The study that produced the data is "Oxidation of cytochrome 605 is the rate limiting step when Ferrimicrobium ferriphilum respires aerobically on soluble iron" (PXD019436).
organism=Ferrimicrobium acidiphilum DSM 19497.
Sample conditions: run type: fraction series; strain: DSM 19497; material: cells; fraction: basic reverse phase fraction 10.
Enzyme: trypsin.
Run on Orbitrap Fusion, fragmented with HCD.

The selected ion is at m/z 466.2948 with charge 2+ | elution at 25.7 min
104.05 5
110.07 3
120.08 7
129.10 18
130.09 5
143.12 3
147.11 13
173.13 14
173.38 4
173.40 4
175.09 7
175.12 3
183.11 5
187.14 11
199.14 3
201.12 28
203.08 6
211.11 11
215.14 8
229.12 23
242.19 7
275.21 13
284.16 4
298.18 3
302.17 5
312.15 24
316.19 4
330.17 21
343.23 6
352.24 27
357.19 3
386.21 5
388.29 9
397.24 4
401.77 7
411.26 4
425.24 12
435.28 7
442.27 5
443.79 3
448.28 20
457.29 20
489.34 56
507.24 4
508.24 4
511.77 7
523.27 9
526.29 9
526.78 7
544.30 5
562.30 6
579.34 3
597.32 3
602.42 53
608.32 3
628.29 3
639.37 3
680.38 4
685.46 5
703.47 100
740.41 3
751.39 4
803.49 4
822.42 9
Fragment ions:
* 147.11 = y1
* 275.21 = y2
* 388.29 = y3
* 489.34 = y4
* 602.42 = y5
* 703.47 = y6
* 352.24 = y6^2+
* 401.77 = y7^2+
* 229.12 = b2
* 330.17 = b3
* 544.30 = b5
* 129.10 = y1-H2O
* 130.09 = y1-NH3
* 685.46 = y6-H2O
* 343.23 = y6-H2O^2+
* 211.11 = b2-H2O
* 312.15 = b3-H2O
* 425.24 = b4-H2O
* 526.29 = b5-H2O
* 639.37 = b6-H2O
* 201.12 = a2
* 302.17 = a3
* 457.29 = precursor-H2O^2+
* 187.14 = internal TI-CO
* 215.14 = internal TI
* 242.19 = internal LK
* 298.18 = internal TIT-H2O
* 316.19 = internal TIT
Proposed sequence: [Formyl]-TVTITLKK
How sure: highly likely
Molecular formula: C42H78N10O13
Precursor mass error: +0.1 ppm
Cleavages seen: 7 of 7
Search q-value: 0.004
From protein: Periplasmic oligopeptide-binding protein (oppA, A0A0D8FXN5)
Measured neutral mass: 930.575 Da
Residues whose order the peaks leave open: none